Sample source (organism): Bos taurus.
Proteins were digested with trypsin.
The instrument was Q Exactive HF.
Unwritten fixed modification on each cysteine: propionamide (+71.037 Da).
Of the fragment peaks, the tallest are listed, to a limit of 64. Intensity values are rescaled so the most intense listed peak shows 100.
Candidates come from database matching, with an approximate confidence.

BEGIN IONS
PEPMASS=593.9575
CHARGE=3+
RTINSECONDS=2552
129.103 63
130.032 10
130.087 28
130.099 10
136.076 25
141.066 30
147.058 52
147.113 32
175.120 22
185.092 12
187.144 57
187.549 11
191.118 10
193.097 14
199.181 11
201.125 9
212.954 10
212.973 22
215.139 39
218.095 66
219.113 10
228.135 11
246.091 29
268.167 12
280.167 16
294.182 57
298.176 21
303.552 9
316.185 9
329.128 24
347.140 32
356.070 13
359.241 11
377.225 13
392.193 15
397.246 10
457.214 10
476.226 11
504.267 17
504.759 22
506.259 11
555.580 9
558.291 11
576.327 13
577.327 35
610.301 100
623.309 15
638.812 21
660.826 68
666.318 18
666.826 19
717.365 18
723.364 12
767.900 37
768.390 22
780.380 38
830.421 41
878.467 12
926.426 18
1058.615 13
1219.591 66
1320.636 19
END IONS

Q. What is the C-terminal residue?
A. Lysine, written K.

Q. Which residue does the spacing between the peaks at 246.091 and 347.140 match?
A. The separation is 101.049, consistent with threonine (T) at residue mass 101.048.

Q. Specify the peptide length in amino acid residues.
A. It contains 15 residues.

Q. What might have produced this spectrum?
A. CATITPDEARVEEFK
Estimated confidence: 99%
Not ruled out: -

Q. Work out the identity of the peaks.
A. 129.10: y1-H2O; 130.09: y1-NH3; 147.06: a1; 147.11: y1; 187.14: internal-TI-CO; 215.14: internal-TI; 218.10: a2; 246.09: b2; 294.18: y2; 298.18: internal-TIT-H2O; 316.19: internal-TIT; 329.13: b3-H2O; 347.14: b3; 504.27: y8++; 610.30: y10++; 660.83: y11++; 717.37: y12++; 767.90: y13++; 878.47: y7; 1219.59: y10; 1320.64: y11

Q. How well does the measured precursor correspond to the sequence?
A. Since the calculated m/z is 593.9576, the error works out to -0.1 ppm.

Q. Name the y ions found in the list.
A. y1, y2, y7, y8, y10, y11, y12 and y13.

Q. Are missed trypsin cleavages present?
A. 1, after R10.

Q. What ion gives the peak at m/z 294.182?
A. Ion: y2. m/z: 294.182. Corresponds to the last 2 residues (FK), charge 1+.